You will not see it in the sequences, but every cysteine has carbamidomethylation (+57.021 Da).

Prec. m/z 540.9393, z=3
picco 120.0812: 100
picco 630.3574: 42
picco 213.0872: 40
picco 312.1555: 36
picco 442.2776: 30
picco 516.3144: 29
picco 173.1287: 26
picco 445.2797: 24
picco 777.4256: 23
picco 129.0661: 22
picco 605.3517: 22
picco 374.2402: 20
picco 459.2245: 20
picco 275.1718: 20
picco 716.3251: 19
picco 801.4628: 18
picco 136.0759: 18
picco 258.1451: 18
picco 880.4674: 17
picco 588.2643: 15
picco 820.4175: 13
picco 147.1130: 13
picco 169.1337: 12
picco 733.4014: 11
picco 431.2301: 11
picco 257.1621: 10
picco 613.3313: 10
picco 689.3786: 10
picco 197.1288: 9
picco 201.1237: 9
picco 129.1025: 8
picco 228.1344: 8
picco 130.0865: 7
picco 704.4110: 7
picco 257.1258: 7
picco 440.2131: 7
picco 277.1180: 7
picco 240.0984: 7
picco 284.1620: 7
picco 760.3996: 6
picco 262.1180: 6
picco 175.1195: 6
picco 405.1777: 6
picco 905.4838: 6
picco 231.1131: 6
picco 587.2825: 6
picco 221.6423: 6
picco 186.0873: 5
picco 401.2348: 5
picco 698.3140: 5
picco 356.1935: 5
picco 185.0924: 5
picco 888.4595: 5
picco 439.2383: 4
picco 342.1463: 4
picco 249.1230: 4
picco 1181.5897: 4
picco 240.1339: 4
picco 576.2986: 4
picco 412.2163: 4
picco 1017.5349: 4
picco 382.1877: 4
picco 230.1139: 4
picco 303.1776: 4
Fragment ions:
- 120.0812: F immonium
- 129.0661: b(2)+
- 129.1025: y(1)-H2O+
- 130.0865: y(1)-NH3+
- 147.1130: y(1)+
- 185.0924: internal PD-CO
- 186.0873: internal NA
- 213.0872: internal PD
- 228.1344: internal VQ
- 249.1230: internal FE-CO
- 257.1258: internal NAA
- 257.1621: y(2)-H2O+
- 258.1451: y(2)-NH3+
- 262.1180: internal FN
- 275.1718: y(2)+
- 277.1180: internal FE
- 312.1555: internal PDV
- 356.1935: internal NAAV
- 374.2402: y(3)+
- 405.1777: internal FEQ
- 412.2163: a(5)+
- 440.2131: b(5)+
- 445.2797: y(4)+
- 459.2245: internal PDVF
- 516.3144: y(5)+
- 587.2825: b(6)+
- 588.2643: internal PDVFE
- 613.3313: y(6)-NH3+
- 630.3574: y(6)+
- 698.3140: b(7)-H2O+
- 716.3251: b(7)+
- 760.3996: y(7)-NH3+
- 777.4256: y(7)+
- 888.4595: y(8)-NH3+
- 905.4838: y(8)+
- 1181.5897: y(10)+
Assignment: GAPDVFEQFNAAVQK
Probability: 99%
PTMs: none
Formula: C73H109N19O23
Theoretical neutral mass: 1619.7944 Da
Precursor mass error: +1.0 ppm
Share of listed intensity explained: 67%
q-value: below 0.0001
Source protein: Leucine-responsive regulatory protein (lrp, A0A6L9JIC8)
Residues: 85-99
Measured neutral mass: 1619.796 Da
Stretches of unproven order: G1-A2, P3-V5
Likely interfering peptide: FPHPPLMPVYPVAR, charge 3, m/z 540.96; its peaks: y(1)+ 175.1195, b(3)+ 382.1877, y(4)+ 442.2776, b(5)+ 576.2986, b(6)+ 689.3786, y(6)+ 704.4110, y(7)+ 801.4628, b(7)+ 820.4175

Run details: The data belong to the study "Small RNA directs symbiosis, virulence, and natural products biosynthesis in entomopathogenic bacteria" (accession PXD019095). Sample source (organism): Photorhabdus laumondii. The enzyme used for digestion was trypsin. Instrument: Q Exactive.